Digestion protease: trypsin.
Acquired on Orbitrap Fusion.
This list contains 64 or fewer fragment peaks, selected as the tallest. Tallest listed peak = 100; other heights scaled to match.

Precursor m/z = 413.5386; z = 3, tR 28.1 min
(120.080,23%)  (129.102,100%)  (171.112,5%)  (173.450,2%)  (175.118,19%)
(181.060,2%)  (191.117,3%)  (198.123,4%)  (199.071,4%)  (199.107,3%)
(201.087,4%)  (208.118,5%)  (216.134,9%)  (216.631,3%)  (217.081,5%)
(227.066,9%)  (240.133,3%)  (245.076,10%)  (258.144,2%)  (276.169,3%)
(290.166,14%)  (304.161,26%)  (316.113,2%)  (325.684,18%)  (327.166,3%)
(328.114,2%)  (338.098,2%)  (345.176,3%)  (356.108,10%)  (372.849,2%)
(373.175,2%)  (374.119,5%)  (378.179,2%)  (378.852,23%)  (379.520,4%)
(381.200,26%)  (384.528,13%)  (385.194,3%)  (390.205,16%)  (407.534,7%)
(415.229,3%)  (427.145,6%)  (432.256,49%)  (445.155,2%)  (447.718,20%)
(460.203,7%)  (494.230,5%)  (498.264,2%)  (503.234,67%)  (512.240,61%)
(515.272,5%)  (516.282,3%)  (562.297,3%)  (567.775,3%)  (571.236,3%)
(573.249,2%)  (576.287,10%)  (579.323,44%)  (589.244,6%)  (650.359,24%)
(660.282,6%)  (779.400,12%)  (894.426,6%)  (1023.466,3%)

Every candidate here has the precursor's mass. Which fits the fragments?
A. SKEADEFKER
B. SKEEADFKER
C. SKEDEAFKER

Candidate C: SKEDEAFKER.

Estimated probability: 99%
Annotation: y8-H2O²⁺ 503.234, y8²⁺ 512.240, y3 432.256, y4 579.323, y2 304.161, y6-H2O²⁺ 381.200, y5 650.359, immonium F 120.080, y7²⁺ 447.718, y1 175.118, y5²⁺ 325.684, y6²⁺ 390.205, y4²⁺ 290.166, y9³⁺ 384.528, y6 779.400, int ED 245.076, int EDE-H2O 356.108, y9²⁺ 576.287, b2 216.134, int ED-H2O 227.066, b4 460.203, p-H2O³⁺ 407.534, y7 894.426, b5 589.244, b6 660.282, int EDE 374.119, y3-NH3²⁺ 208.118, int ED-CO 217.081, b2-H2O 198.123, int EA 201.087, b3 345.176, b2-NH3 199.107, y3-NH3 415.229, y4-NH3 562.297, y9-NH3²⁺ 567.775, b3-H2O 327.166, int FK 276.169, y3²⁺ 216.631, y8 1023.466, b5-H2O 571.236, int KE-H2O 240.133, int DEA 316.113, int KE 258.144, int EDEA 445.155